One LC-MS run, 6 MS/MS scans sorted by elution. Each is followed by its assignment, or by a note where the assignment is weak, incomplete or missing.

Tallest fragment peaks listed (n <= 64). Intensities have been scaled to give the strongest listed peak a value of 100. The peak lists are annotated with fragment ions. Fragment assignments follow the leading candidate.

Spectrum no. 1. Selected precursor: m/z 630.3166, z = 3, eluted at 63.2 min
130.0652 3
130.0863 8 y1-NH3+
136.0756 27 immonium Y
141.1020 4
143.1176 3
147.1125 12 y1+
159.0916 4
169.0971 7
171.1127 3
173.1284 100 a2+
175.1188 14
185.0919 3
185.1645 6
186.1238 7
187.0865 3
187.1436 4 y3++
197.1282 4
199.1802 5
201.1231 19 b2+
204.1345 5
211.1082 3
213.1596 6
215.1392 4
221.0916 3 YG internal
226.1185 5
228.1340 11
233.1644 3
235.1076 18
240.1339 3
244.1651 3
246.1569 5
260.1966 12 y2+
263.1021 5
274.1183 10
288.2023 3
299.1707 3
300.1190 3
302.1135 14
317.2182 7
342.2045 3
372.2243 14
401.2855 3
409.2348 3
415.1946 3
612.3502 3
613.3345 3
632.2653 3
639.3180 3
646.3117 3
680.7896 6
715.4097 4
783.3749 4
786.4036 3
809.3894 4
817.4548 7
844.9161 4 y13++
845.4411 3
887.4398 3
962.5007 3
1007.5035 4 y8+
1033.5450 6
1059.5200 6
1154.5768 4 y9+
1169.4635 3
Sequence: SIYGEK[Carbamidomethyl]FEDENFILK
Assignment confidence: doubtful, 20%
Also possible: [Carbamidomethyl]-SIYGEKFEDENFILK (doubtful, 15%)
Positional isomers that this scan does not fully resolve.

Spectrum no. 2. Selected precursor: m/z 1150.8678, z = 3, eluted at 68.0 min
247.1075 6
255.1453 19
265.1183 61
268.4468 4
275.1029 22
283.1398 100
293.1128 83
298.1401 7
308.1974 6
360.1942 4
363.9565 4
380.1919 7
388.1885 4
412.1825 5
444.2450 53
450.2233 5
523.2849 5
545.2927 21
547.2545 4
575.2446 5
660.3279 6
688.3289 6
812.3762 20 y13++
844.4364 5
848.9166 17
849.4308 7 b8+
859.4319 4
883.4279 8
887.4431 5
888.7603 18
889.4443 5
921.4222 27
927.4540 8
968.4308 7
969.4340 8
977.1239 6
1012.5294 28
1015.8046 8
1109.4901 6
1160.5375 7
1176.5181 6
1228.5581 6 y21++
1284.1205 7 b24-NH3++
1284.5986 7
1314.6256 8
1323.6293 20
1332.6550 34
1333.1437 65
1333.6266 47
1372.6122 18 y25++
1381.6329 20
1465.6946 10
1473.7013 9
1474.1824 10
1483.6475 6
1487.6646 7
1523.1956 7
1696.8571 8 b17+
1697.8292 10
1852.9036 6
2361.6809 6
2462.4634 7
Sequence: LPYVTMGSGSLAAMAVFEDKFRPDMEEEEAK via the M+2 peak
Assignment confidence: tentative, 55%
Also possible: RPNGENYAPDSIYYLC[Carbamidomethyl]LGIQEYLC[Carbamidomethyl]GSNRK (doubtful, 10%)
Another sequence also explains some of the peaks.

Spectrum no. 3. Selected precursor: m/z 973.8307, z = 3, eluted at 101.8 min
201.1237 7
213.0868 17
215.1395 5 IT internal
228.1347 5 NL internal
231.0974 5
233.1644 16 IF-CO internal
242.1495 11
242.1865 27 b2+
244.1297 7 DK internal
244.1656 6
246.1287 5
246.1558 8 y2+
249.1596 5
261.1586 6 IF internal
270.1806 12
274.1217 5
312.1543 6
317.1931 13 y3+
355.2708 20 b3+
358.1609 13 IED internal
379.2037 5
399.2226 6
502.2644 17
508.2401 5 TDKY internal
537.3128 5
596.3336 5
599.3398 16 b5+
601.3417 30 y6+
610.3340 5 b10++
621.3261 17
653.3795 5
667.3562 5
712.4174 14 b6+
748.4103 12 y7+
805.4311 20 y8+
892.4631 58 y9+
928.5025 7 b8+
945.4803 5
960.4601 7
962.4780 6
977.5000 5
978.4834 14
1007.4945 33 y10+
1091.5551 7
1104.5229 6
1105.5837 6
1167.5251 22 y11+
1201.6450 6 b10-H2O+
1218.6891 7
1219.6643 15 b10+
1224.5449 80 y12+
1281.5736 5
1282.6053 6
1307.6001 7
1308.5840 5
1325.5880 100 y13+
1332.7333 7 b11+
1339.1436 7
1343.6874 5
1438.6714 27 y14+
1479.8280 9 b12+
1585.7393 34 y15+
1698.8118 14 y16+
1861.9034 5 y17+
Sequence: LKIEDITDKYIFITGC[Carbamidomethyl]DSGFGNLAAR via the M+2 peak
Assignment confidence: confident, 99%

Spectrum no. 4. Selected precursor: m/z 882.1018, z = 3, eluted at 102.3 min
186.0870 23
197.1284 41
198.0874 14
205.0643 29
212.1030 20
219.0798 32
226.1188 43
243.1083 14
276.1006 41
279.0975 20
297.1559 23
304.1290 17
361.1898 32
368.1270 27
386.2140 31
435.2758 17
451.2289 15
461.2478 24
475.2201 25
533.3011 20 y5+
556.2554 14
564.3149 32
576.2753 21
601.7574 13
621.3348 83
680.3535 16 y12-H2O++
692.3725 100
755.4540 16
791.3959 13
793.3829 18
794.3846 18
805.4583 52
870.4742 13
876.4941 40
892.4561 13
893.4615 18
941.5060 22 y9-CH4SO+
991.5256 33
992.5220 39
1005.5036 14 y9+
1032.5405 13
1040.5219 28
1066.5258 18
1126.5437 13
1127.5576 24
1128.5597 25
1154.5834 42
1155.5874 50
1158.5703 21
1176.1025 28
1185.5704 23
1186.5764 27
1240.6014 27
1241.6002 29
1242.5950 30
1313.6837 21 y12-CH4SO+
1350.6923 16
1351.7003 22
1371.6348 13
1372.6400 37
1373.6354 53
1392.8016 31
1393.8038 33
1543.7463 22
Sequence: GHN[Deamidated]GWVTQIATTPQFPDM[Oxidation]ILSASR
Assignment confidence: doubtful, 30%

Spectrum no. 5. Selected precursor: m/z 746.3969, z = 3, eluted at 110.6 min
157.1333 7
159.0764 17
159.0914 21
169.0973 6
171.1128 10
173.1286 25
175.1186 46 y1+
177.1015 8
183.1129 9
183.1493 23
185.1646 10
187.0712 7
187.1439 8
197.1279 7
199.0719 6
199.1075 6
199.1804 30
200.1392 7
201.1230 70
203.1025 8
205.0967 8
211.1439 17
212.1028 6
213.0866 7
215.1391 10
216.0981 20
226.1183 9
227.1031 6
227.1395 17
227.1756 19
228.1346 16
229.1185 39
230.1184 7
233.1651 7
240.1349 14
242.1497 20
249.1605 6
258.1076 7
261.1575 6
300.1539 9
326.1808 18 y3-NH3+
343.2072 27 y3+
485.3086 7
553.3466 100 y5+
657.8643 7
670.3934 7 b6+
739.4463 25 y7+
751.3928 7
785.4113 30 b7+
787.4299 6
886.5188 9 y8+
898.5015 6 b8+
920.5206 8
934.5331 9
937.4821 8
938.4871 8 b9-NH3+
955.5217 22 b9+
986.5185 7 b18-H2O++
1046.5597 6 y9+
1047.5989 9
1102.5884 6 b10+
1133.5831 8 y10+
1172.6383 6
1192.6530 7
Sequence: ERGITLDLGFSC[Carbamidomethyl]FSVPLPAR via the M+2 peak
Assignment confidence: confident, 99%

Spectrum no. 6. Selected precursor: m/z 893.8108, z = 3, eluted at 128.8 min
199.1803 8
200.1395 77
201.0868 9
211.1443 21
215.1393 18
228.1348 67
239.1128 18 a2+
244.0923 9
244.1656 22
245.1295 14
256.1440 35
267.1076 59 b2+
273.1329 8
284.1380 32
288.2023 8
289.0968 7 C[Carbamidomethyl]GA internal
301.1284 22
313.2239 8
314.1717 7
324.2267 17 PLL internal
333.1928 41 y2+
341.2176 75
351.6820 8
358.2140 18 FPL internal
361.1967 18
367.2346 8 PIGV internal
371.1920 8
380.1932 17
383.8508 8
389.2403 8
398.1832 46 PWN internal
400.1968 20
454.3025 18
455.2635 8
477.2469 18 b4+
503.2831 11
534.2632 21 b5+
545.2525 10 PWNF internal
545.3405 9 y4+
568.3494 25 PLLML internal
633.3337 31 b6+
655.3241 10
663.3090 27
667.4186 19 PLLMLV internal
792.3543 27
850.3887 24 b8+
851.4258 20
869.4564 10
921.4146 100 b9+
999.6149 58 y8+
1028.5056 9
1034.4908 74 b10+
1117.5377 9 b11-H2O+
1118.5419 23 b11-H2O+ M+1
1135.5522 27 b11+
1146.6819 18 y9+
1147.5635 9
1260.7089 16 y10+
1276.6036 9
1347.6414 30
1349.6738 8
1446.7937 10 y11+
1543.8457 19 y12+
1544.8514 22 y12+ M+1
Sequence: HEPIGVC[Carbamidomethyl]GAITPWNFPLLMLVWK via the M+1 peak
Assignment confidence: confident, 99%

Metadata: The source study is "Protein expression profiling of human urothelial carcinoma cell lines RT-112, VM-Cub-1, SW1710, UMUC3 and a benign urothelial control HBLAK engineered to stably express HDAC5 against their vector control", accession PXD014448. The sample originates from Homo sapiens. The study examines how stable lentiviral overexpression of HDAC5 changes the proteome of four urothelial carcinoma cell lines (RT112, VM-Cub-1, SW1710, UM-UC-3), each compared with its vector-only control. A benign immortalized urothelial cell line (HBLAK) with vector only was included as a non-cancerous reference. Conditions of this sample: strain: RT-112; material: cultured cells; genotype: empty vector control; health: urothelial carcinoma; medium: DMEM GlutaMAX with 10% fetal calf serum. enzyme=trypsin. Instrument and fragmentation method: Q Exactive, HCD.